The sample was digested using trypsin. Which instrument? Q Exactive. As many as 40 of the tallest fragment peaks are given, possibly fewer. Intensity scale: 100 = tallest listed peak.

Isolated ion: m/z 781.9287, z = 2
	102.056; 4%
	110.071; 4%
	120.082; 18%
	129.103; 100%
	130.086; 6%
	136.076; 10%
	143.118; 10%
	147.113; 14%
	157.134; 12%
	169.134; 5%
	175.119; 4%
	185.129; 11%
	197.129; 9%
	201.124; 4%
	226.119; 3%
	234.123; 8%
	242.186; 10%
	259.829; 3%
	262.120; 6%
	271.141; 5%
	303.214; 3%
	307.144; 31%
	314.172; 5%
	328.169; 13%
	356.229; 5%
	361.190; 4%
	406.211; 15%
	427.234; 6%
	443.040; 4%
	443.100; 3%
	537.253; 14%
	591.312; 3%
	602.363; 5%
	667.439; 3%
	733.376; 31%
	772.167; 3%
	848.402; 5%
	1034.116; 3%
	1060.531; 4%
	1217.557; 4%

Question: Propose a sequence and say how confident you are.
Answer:
1. IKNFVLDPVMVC(cam)K (0.99)

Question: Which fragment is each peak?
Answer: 120.082 [immonium F], 129.103 [y1-H2O], 130.086 [y1-NH3], 147.113 [y1], 242.186 [b2], 307.144 [y2], 328.169 [int(PVM)], 356.229 [b3], 406.211 [y3], 537.253 [y4], 602.363 [b5], 733.376 [y6], 848.402 [y7]